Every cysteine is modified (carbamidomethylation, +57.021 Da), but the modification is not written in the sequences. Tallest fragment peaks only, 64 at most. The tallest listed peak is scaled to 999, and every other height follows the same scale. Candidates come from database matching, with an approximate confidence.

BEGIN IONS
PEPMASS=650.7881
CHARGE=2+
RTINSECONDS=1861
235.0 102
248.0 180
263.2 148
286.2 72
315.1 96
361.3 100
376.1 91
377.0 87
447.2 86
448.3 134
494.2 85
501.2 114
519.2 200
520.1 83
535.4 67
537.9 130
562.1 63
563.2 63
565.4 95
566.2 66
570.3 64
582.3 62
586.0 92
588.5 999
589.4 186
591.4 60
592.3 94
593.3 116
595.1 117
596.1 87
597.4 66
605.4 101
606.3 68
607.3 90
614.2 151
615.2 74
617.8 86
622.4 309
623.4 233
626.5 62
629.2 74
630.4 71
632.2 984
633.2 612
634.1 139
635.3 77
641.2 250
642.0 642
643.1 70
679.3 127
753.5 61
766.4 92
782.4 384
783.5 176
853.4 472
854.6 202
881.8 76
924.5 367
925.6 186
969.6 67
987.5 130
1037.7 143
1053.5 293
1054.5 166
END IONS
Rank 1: SCEAACGGFITK (confidence 99%)
PTMs: only the fixed ones
Chemical formula: C53H85N15O19S2
Error: +2.2 ppm
Bonds covered: 8 of 11
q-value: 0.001
Assigned peaks:
  642.0 prec-H2O++
  853.4 y(8)+
  782.4 y(7)+
  924.5 y(9)+
  622.4 y(6)+
  1053.5 y(10)+
  854.6 y(8)+ M+1
  519.2 b(5)+
  925.6 y(9)+ M+1
  248.0 b(2)+
  783.5 y(7)+ M+1
  1054.5 y(10)+ M+1
  679.3 b(6)+
  501.2 b(5)-H2O+
  605.4 y(6)-NH3+
  361.3 y(3)+
  565.4 y(5)+
  607.3 y(11)++
  520.1 b(5)+ M+1

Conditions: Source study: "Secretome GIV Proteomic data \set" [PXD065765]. The digesting enzyme was trypsin. The mass spectrometer used was LTQ Orbitrap Velos, with CID as the fragmentation method. The fragment scans are low resolution (about ±0.5 m/z).